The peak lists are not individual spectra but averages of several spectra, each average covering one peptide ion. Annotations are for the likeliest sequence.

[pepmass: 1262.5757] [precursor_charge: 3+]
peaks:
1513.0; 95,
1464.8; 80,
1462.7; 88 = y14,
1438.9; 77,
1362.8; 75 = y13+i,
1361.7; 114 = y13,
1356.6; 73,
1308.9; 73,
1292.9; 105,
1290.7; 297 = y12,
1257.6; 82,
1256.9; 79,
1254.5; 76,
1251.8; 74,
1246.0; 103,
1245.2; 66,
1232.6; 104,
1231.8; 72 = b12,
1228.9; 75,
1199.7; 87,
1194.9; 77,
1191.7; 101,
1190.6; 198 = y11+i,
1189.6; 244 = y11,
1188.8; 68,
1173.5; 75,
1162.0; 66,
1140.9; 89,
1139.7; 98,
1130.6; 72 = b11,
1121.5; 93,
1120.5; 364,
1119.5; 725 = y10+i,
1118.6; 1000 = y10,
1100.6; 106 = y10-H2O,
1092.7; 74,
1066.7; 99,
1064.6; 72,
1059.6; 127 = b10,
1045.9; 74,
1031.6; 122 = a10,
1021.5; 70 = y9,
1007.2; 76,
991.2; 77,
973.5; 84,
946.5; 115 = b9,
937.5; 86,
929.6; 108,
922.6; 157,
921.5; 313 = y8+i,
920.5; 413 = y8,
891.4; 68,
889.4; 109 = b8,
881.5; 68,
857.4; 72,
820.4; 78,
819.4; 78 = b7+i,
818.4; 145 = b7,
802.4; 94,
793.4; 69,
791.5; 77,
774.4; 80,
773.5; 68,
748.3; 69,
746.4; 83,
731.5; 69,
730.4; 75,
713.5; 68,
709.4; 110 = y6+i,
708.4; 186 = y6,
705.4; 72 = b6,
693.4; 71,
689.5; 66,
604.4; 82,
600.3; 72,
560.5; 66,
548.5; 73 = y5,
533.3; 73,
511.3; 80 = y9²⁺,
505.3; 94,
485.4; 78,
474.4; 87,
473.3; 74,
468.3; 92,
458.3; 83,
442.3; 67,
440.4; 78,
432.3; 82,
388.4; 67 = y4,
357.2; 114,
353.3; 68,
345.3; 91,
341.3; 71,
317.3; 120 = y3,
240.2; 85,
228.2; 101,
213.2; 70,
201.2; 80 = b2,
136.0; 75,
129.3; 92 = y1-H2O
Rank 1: AEC(cam)SEQLAGLATC(cam)LTYVQEQATATAPTPDC(cam)C(cam)AGLK
Certainty: near certain, 99%
Chemical formula: C156H253N43O58S4 | Monoisotopic mass: 3784.7052 Da | Intensity explained: 47% | Cleavages seen: 19 of 34 | Order not shown by the fragments: A1-E2, C3-Q6, C13-A21, P28-D29, G33-K35

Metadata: Sample origin: Zea mays. Spectra were acquired by HCD fragmentation. The fragment scans are low resolution (about ±0.5 m/z).